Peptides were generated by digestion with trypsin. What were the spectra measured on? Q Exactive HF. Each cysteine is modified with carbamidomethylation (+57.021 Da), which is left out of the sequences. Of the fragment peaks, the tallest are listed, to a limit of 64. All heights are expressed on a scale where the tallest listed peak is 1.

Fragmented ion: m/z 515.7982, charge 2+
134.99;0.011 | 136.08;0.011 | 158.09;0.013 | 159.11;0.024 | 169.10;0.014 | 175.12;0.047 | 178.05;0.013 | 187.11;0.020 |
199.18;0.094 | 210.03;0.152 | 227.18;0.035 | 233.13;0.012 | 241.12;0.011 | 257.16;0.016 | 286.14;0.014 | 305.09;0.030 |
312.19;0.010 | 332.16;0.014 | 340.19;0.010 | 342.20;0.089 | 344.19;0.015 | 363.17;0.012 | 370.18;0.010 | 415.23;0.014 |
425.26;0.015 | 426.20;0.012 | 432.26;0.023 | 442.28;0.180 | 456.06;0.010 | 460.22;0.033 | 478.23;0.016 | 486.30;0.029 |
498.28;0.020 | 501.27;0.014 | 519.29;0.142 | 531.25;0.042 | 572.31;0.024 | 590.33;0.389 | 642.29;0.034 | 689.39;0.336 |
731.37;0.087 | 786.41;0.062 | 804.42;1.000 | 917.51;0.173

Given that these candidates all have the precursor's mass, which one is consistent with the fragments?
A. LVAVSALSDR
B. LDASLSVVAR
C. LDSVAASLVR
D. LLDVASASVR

Option D, LLDVASASVR. Tally of matched b and y ions: 2 for A, 2 for B, 2 for C and 9 for D.

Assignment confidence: 99%
What each peak is: 158.09 y1-17; 159.11 int SV-28; 169.10 int SV-18; 175.12 y1; 187.11 int SV; 199.18 a2; 227.18 b2; 257.16 y2-17; 286.14 int DVA; 342.20 b3; 344.19 y3-17; 415.23 y4-17; 432.26 y4; 501.27 y5-18; 519.29 y5; 572.31 y6-18; 590.33 y6; 689.39 y7; 786.41 y8-18; 804.42 y8; 917.51 y9